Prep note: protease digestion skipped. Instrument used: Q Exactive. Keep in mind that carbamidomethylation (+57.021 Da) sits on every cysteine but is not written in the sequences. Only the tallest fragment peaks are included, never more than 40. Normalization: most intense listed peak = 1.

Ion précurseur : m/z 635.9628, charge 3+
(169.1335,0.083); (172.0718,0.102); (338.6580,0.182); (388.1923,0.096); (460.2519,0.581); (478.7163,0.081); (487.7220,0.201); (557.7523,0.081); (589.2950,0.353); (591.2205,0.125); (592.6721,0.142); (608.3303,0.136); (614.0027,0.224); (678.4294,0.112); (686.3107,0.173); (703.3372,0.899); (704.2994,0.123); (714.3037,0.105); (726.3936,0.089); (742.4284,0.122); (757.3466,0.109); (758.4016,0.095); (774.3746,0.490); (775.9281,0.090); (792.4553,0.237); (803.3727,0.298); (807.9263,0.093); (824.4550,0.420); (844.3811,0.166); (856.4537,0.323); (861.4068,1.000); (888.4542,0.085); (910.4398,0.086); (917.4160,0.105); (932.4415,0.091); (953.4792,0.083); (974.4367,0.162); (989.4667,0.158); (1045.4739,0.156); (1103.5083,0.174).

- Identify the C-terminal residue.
  Glutamate (E)

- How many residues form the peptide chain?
  18 residues in total.

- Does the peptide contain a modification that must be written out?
  Yes, the peptide carries oxidation on M4.

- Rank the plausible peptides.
  DGDM(ox)RLVNGASANEGRVE, 99%

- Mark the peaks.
  861.4068	y8+
703.3372	y6+
460.2519	y4+
774.3746	y7+
589.2950	y5+
803.3727	b7+
487.7220	b9++
1103.5083	y11+
686.3107	y6-NH3+
844.3811	y8-NH3+
974.4367	b9+
989.4667	y10+
1045.4739	b10+
591.2205	b5+
704.2994	b6+
757.3466	y7-NH3+
917.4160	b8+
172.0718	int. NG
932.4415	y9+
910.4398	b9-CH4SO+
557.7523	b11-H2O++
478.7163	b9-H2O++

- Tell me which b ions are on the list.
  b5, b6, b7, b8, b9 and b10.

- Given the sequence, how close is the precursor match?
  +1.0 ppm, based on a calculated m/z of 635.9622.